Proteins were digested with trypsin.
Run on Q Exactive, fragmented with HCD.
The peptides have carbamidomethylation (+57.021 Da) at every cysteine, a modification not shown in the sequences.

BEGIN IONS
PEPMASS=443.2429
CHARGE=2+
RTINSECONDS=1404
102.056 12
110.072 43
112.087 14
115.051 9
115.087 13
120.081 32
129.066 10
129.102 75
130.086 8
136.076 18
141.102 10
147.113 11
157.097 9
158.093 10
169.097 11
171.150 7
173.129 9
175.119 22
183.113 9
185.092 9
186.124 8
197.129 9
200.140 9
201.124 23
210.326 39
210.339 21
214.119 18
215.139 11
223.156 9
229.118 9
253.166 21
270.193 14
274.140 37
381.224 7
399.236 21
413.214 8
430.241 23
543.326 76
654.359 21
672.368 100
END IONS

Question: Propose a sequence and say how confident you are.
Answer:
  GGVEIRPSA (near certain, 99%)

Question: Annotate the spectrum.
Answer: 672.368 -> y(6), 543.326 -> y(5), 274.140 -> y(3), 430.241 -> y(4), 399.236 -> internal-EIR, 654.359 -> y(6)-H2O, 214.119 -> b(3), 112.087 -> immonium R-NH3, 102.056 -> immonium E, 115.051 -> b(2), 186.124 -> a(3), 413.214 -> y(4)-NH3, 381.224 -> internal-EIR-H2O